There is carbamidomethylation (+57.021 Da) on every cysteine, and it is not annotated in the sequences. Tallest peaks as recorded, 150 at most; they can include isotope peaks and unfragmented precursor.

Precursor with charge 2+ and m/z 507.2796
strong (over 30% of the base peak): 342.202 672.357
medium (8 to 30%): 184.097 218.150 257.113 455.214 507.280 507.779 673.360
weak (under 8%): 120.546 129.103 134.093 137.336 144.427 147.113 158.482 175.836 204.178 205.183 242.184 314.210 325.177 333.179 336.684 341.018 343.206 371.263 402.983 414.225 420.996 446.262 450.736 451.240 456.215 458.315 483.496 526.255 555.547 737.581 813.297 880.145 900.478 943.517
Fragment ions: y1-18 = 129.103, y1 = 147.113, y2 = 218.150, a2 = 314.210, b2-17 = 325.177, y3 = 333.179, y6^2 = 336.684, b2 = 342.202, b2+i = 343.206, y4 = 446.262, y7^2 = 450.736, y7^2+i = 451.240, internal-K[Succinyl]PE = 455.214, internal-K[Succinyl]PE+i = 456.215, precursor^2 = 507.280, precursor^2+i = 507.779, internal-PEIDA = 526.255, y6 = 672.357, y6+i = 673.360, y7 = 900.478
Potential peptides:
  IK[Succinyl]PEIDAK (prob. 0.99)
Monoisotopic mass: 1012.5441 Da
Precursor mass error: +0.6 ppm
Explained intensity: 77%
Protein match: ATP synthase subunit d, mitochondrial (ATP7, P30902)
Location: 142-149
Species: Saccharomyces cerevisiae
Measured neutral mass: 1012.545 Da

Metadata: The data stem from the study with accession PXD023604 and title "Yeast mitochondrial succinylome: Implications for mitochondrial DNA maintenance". The sample derives from Saccharomyces cerevisiae. The peptides come from proteins digested with trypsin. Which instrument and fragmentation? LTQ Orbitrap Elite and HCD.